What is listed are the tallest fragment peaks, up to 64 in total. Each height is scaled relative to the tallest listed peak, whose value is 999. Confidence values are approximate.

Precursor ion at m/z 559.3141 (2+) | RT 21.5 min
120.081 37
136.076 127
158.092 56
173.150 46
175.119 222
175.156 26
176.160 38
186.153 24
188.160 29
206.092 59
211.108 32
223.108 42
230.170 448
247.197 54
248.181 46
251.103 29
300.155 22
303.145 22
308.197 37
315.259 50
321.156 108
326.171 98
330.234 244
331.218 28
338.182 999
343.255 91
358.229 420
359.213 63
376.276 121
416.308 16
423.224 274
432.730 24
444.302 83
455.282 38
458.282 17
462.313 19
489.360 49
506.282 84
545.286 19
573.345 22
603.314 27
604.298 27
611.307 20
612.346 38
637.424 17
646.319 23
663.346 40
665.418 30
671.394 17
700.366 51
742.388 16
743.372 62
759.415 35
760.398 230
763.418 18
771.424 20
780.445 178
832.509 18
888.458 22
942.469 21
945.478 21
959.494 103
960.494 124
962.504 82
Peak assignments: y1 175.119, y2 338.182, y5 663.346, y6 760.398, b1 358.229, b2 455.282, b4 665.418, b5 780.445, y1-NH3 158.092, y2-NH3 321.156, y5-NH3 646.319, y6-H2O 742.388, y6-NH3 743.372, b5-NH3 763.418, a1 330.234, a4 637.424, internal PPL 308.197, internal PLD 326.171, internal PPLD 423.224, imm Y 136.076, intact tag 230.170
Top candidate: [TMT6plex]-QPPLDYR
Confidence in the match: highly likely
Modifications: a TMT 6/10/11-plex tag on the N-terminus
Precursor error: +0.5 ppm
Intensity explained: 67%
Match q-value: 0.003
From protein: Membrane-associated guanylate kinase, WW and PDZ domain-containing protein 2 (Magi2, O88382)
Protein positions: 1095-1101
Taxon: Rattus norvegicus
Precursor neutral mass: 1116.614 Da
Residues the ladder does not order: P3-L4

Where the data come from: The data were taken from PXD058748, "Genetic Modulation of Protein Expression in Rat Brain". Species of origin: Rattus norvegicus. Recorded for this sample: material: whole brain. The proteins had been digested by trypsin. Fragmentation: HCD; instrument: Orbitrap Fusion.